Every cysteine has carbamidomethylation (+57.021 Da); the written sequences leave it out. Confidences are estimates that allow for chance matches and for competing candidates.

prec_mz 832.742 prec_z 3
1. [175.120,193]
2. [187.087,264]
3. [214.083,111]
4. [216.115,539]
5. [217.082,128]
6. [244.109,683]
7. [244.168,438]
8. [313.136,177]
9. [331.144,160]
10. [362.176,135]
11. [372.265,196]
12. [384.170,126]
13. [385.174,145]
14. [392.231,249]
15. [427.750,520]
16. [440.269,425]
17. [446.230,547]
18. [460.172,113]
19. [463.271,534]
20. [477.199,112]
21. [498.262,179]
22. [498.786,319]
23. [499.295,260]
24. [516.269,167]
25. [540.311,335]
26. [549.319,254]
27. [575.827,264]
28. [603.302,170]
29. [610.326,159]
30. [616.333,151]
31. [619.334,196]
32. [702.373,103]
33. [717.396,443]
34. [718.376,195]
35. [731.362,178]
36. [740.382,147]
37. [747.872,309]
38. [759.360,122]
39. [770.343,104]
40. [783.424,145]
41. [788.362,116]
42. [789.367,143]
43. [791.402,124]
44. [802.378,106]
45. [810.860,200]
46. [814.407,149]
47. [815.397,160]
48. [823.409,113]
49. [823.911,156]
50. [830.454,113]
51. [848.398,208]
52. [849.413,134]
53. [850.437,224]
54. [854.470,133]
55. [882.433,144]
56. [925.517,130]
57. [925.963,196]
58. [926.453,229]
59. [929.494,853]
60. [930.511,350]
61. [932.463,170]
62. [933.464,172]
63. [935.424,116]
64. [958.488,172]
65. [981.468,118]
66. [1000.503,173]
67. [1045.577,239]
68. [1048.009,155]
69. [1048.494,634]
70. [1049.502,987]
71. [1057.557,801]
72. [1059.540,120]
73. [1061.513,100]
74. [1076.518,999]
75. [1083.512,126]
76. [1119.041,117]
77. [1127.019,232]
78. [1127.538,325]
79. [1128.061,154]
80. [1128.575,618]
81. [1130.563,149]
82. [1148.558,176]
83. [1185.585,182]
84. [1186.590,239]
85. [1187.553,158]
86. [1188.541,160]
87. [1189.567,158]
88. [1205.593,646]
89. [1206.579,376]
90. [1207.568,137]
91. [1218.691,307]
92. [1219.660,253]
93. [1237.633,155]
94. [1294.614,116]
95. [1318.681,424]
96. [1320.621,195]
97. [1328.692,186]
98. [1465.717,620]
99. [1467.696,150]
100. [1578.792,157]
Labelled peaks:
244.168,y2+ +PK
372.265,y3+ +K
830.454,y7+
1045.577,y9+ +SQ
1205.593,y10+ +C
603.302,y10++
1318.681,y11+ +I
1465.717,y12+ +F
1578.792,y13+ +I
925.963,y16++ +SGQ
1048.009,y18++ +DE
1083.512,y19++ +A
244.109,b2+ +GW
331.144,b3+ +S
1127.019,b20++
1187.553,y10-H2O+
1188.541,y10-NH3+
981.468,y17-H2O++
313.136,b3-H2O+
384.170,b4-H2O+
216.115,a2+
Matches:
* GWSADESGQIFICSQEESIKPK (confidence 99%)
Mods: only the fixed ones
Calculated mass: 2495.1639 Da
Cleavages seen: 12 of 21
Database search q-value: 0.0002
Protein match: Eukaryotic translation initiation factor 3 subunit K (EIF3K, Q9UBQ5)
Taxon: Homo sapiens
Neutral mass: 2495.204 Da
Termini: one end was not made by the enzyme

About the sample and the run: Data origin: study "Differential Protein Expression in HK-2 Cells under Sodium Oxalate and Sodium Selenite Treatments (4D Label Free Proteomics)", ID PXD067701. Sample source (organism): Homo sapiens. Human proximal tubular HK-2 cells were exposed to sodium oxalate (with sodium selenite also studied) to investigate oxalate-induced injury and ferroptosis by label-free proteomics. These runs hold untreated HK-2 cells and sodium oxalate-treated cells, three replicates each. Recorded for this sample: strain: HK-2; material: cells. Protein cleavage by trypsin. Which instrument and fragmentation? Q Exactive and HCD.